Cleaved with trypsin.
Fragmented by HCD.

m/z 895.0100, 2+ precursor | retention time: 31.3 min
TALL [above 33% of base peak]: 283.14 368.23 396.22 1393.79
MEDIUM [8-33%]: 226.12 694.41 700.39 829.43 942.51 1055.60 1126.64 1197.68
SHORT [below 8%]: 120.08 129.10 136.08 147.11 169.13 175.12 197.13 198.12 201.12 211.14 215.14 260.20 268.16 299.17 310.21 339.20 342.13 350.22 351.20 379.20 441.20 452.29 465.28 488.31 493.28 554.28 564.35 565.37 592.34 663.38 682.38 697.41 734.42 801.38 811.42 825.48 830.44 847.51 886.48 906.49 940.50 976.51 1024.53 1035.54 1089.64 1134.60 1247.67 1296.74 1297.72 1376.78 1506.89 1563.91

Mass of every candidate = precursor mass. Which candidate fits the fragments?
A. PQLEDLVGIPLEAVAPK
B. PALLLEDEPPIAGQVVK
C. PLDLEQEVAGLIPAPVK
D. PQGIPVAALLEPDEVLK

D. b and y ions with a match: 4 for A, 1 for B, 2 for C and 23 for D.

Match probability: 99%
Explained peaks:
y1 +K: 147.11
y2 +L: 260.20
y4 +EV: 488.31
y6 +PD: 700.39
y7 +E: 829.43
y8 +L: 942.51
y9 +L: 1055.60
y10 +A: 1126.64
y11 +A: 1197.68
y12 +V: 1296.74
y13 +P: 1393.79
y13^2+: 697.41
y14 +I: 1506.89
y15 +G: 1563.91
b2 +PQ: 226.12
b3 +G: 283.14
b4 +I: 396.22
b5 +P: 493.28
b6 +V: 592.34
b7 +A: 663.38
b8 +A: 734.42
b9 +L: 847.51
b11 +LE: 1089.64
y1-H2O: 129.10
y6-H2O: 682.38
y7-H2O: 811.42
b4-NH3: 379.20
a2: 198.12
a4: 368.23
a5: 465.28
a6: 564.35
PV-CO internal: 169.13
PV internal: 197.13
IP internal: 211.14
GIP internal: 268.16
QGI internal: 299.17
IPV internal: 310.21
PVAA internal: 339.20
EPD internal: 342.13
PDEV internal: 441.20
PVAAL internal: 452.29
PDEVL internal: 554.28
PVAALL internal: 565.37